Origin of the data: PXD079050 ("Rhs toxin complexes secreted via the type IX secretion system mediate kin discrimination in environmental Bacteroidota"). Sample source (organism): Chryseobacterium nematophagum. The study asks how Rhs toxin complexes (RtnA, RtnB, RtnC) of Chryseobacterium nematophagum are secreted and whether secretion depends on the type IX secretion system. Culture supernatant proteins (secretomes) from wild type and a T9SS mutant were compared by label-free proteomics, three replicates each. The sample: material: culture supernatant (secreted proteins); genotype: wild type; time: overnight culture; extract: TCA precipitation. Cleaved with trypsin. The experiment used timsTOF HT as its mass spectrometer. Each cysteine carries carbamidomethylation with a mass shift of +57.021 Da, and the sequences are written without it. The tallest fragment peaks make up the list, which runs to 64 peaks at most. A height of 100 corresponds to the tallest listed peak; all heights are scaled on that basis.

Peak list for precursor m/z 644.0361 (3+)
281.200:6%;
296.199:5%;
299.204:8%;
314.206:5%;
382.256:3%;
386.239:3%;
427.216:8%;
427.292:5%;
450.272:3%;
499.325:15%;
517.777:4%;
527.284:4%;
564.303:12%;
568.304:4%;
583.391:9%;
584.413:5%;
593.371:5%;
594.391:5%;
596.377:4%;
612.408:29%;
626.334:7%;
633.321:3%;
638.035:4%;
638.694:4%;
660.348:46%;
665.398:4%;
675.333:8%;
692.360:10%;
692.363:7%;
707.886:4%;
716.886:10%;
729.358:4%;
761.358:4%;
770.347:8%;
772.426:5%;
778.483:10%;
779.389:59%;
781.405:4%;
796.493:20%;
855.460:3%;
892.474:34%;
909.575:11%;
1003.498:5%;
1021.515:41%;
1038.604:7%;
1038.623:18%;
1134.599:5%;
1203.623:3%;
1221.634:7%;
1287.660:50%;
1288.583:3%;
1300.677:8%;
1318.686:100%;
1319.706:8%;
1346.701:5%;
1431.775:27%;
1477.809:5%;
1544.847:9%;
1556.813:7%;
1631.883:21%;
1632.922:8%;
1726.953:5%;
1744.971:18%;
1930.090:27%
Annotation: 564.303 is y_5 | 692.360 is y_6 | 779.389 is y_7 | 892.474 is y_8 | 1021.515 is y_9 | 1134.599 is y_10 | 1221.634 is y_11 | 1318.686 is y_12 | 1431.775 is y_13 | 1544.847 is y_14 | 1631.883 is y_15 | 1744.971 is y_16 | 299.204 is b_3 | 386.239 is b_4 | 499.325 is b_5 | 612.408 is b_6 | 796.493 is b_8 | 909.575 is b_9 | 1038.623 is b_10 | 675.333 is y_6-NH3 | 1003.498 is y_9-H2O | 1203.623 is y_11-H2O | 1300.677 is y_12-H2O | 1726.953 is y_16-H2O | 281.200 is b_3-H2O | 778.483 is b_8-H2O | 584.413 is a_6 | 638.035 is p-H2O(3+) | 1930.090 is p | 296.199 is internal-ISI-H2O | 314.206 is internal-ISI | 427.216 is internal-PSLQ(deam) | 427.292 is internal-ISIL
Proposed sequence: GKISILPSLQ(deam)LSQDSSKK
Conf.: almost certain
PTMs: deamidation on Q10
Calculated mass: 1929.0783 Da
Mass error: +4.3 ppm
Backbone bonds with an ion: 12 of 17
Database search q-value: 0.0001
Measured neutral mass: 1929.086 Da
Stretches of unproven order: G1-K2, D14-K18